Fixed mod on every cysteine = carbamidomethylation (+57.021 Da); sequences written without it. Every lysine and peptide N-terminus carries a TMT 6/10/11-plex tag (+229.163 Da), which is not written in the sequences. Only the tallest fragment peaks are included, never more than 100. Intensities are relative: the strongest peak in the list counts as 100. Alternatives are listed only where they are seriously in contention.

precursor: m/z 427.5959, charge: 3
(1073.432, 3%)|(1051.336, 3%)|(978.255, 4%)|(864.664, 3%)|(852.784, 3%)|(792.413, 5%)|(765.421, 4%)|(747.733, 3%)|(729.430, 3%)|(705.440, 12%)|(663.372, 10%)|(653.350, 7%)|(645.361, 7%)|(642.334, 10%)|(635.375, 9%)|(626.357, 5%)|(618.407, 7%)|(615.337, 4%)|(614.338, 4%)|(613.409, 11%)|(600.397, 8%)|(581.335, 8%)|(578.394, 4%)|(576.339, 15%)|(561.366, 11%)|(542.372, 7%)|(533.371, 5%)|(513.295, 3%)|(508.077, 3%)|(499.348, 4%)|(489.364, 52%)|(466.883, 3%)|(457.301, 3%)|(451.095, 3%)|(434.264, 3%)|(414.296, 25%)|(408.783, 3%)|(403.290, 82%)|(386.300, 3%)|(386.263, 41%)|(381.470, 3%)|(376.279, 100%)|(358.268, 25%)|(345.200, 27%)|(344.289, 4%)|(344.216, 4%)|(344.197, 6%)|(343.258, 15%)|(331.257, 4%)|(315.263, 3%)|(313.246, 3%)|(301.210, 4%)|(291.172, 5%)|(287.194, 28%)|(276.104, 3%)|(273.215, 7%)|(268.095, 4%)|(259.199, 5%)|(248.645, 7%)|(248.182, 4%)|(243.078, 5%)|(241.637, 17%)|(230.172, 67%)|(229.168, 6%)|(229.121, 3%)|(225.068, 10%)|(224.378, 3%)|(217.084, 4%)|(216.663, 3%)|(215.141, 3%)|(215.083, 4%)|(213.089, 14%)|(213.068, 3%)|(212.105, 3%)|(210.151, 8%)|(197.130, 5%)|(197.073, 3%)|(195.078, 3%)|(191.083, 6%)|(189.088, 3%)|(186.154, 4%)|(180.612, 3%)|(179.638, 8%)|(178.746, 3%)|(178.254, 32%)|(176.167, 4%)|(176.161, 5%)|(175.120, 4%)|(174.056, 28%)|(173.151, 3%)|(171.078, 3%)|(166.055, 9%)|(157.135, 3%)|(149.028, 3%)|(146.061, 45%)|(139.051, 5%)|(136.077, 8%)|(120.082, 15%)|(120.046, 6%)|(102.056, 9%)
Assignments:
376.279 y1 +K
489.364 y2 +L
618.407 y3 +E
705.440 y4 +S
287.194 b1 +G
386.263 b2 +V
576.339 b3 +W[Trp->Kynurenin]
663.372 b4 +S
792.413 b5 +E
600.397 y3-18
344.216 y4-18^2+
645.361 b4-18
259.199 a1
358.268 a2
635.375 a4
102.056 imm. E
230.172 whole tag
Call: GVW[Trp->Kynurenin]SELK (prob. 90%)
Modified residues: oxidation to kynurenine on W3
Calculated monoisotopic mass: 1279.7542 Da
Precursor error: +9.1 ppm
Explained intensity: 39%
Cleavages seen: 6 of 6
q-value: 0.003
From protein: Protein translocase subunit SecE (secE, B8G1U8)
Neutral mass: 1279.766 Da

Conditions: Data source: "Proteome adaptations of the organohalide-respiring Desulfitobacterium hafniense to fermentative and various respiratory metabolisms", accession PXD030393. The sample was prepared from Desulfitobacterium hafniense DCB-2. Conditions of this sample: strain: DCB-2; material: cells; extract: OFF-Gel peptide fraction; fraction: 06. Protease used: trypsin. Instrument: Orbitrap Fusion Lumos, HCD.